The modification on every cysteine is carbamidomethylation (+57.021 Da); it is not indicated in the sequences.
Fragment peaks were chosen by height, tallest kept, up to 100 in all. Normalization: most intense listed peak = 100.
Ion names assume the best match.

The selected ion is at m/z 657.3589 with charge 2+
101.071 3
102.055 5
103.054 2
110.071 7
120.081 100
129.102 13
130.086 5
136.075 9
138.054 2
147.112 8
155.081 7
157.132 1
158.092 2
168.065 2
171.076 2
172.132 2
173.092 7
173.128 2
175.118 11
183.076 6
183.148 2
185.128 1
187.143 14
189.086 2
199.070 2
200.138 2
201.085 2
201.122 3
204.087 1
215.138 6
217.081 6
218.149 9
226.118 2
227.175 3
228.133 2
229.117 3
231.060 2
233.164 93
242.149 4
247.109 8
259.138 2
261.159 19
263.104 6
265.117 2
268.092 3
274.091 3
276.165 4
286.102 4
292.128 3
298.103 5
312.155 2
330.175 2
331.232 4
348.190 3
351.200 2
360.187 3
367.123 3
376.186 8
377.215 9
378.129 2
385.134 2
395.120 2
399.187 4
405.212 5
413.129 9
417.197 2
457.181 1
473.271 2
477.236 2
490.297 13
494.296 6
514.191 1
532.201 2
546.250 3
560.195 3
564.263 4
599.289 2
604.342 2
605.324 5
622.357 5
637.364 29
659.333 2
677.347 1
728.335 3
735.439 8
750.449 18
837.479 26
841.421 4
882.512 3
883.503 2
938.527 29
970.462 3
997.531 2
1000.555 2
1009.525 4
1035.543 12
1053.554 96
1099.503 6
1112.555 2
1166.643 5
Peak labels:
175.12 y1 +R
276.17 y2 +T
377.22 y3 +T
490.30 y4 +I
637.36 y5 +F
750.45 y6 +L
837.48 y7 +S
938.53 y8 +T
1053.55 y9 +D
1166.64 y10 +I
261.16 b2 +FI
376.19 b3 +D
477.24 b4 +T
564.26 b5 +S
677.35 b6 +L
158.09 y1-17
259.14 y2-17
360.19 y3-17
473.27 y4-17
1035.54 y9-18
546.25 b5-18
659.33 b6-18
233.16 a2
348.19 a3
171.08 internal-TS-18
173.13 internal-SL-28
187.14 internal-IT-28
189.09 internal-TS
199.07 internal-DT-18
201.12 internal-SL
215.14 internal-IT
217.08 internal-DT
229.12 internal-ID
417.20 internal-IDTS
120.08 imm(F)
Best match: FIDTSLFITTR
Match confidence: confident, 99%
Mods: none
Elemental formula: C61H96N14O18
Theoretical neutral mass: 1312.7027 Da
Precursor error: +0.4 ppm
Share of listed intensity explained: 69%
Bond coverage: 10 of 10
Precursor neutral mass: 1312.703 Da

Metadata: Species in the dataset: Aedes aegypti and Dengue virus. The digestion used trypsin.